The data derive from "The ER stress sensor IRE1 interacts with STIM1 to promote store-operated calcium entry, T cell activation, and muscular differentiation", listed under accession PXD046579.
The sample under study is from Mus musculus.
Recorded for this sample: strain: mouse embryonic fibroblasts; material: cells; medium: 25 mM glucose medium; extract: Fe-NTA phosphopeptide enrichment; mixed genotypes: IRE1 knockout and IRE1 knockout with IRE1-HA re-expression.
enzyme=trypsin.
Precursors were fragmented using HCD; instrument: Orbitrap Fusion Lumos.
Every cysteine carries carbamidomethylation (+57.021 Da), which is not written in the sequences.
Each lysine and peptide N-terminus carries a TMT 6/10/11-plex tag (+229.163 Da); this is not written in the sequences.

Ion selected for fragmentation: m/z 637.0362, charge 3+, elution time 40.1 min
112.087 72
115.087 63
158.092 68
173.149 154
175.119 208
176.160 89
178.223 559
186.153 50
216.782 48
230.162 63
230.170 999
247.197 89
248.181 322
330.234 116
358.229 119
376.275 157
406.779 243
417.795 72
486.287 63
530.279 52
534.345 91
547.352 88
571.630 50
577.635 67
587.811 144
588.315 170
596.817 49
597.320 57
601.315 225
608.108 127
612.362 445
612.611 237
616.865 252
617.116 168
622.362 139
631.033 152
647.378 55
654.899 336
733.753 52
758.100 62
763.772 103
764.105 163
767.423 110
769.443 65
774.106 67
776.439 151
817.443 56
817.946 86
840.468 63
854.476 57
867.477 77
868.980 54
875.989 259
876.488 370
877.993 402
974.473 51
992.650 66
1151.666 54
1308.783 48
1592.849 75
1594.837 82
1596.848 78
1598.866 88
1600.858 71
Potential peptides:
1. QQDGGTTGTTKK 0.99
Mods: only the fixed ones | Elemental formula: C72[13C]12H144N19[15N]3O27 | Calculated monoisotopic mass: 1908.0885 Da | Matched intensity: 30% | Backbone bonds with an ion: 8 of 11 | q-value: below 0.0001 | Source protein: Set1/Ash2 histone methyltransferase complex subunit ASH2 (Ash2l, Q91X20) | Residues: 297-308 | Measured neutral mass: 1908.087 Da | Residues the ladder does not order: G4-T6, T10-K11
Ion assignments: 230.170 = tag ion, 330.234 = a1, 358.229 = b1, 376.275 = y1, 417.795 = y3^2, 486.287 = b2, 547.352 = y6^2, 601.315 = b3, 631.033 = p-18^3, 654.899 = y9^2, 767.423 = b11^2, 776.439 = y11^2, 974.473 = b8, 992.650 = y5, 1308.783 = y9